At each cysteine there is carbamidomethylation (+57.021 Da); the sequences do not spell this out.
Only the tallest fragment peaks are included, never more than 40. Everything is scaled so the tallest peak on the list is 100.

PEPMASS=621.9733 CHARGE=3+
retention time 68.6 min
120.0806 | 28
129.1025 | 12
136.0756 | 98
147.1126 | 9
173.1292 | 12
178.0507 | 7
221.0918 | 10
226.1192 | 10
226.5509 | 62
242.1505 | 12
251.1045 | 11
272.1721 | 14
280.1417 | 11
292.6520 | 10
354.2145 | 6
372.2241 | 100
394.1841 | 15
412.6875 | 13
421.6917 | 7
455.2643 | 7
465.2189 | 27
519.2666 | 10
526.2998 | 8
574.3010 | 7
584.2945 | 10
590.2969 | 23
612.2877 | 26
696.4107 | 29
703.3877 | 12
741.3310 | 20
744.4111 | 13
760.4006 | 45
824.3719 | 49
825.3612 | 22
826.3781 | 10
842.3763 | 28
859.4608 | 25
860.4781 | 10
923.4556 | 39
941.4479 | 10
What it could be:
- AAHNAFETVYGLAM[+15.9949]PGAK, 99%
Modified residues: oxidation on M14; Chemical formula: C83H126N22O25S; Bond coverage: 13 of 17; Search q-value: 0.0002
Fragment ions:
120.0806 | 28 [imm. F]
129.1025 | 12 [y1-18]
136.0756 | 98 [imm. Y]
147.1126 | 9 [y1]
173.1292 | 12 [unassigned]
178.0507 | 7 [unassigned]
221.0918 | 10 [internal YG]
226.1192 | 10 [internal PGA]
226.5509 | 62 [unassigned]
242.1505 | 12 [internal GLA]
251.1045 | 11 [unassigned]
272.1721 | 14 [unassigned]
280.1417 | 11 [b3]
292.6520 | 10 [unassigned]
354.2145 | 6 [y4-18]
372.2241 | 100 [y4]
394.1841 | 15 [b4]
412.6875 | 13 [b8-18^2]
421.6917 | 7 [b8^2]
455.2643 | 7 [y5-64]
465.2189 | 27 [b5]
519.2666 | 10 [y5]
526.2998 | 8 [y6-64]
574.3010 | 7 [unassigned]
584.2945 | 10 [a6]
590.2969 | 23 [y6]
612.2877 | 26 [b6]
696.4107 | 29 [unassigned]
703.3877 | 12 [y7]
741.3310 | 20 [b7]
744.4111 | 13 [unassigned]
760.4006 | 45 [y8]
824.3719 | 49 [b8-18]
825.3612 | 22 [b8-17]
826.3781 | 10 [unassigned]
842.3763 | 28 [b8]
859.4608 | 25 [y9-64]
860.4781 | 10 [unassigned]
923.4556 | 39 [y9]
941.4479 | 10 [b9]

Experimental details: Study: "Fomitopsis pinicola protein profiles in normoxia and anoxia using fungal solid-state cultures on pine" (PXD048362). Organism of origin: Fomitopsis pinicola. The digest was prepared with trypsin. The spectra were recorded on Orbitrap Exploris 480.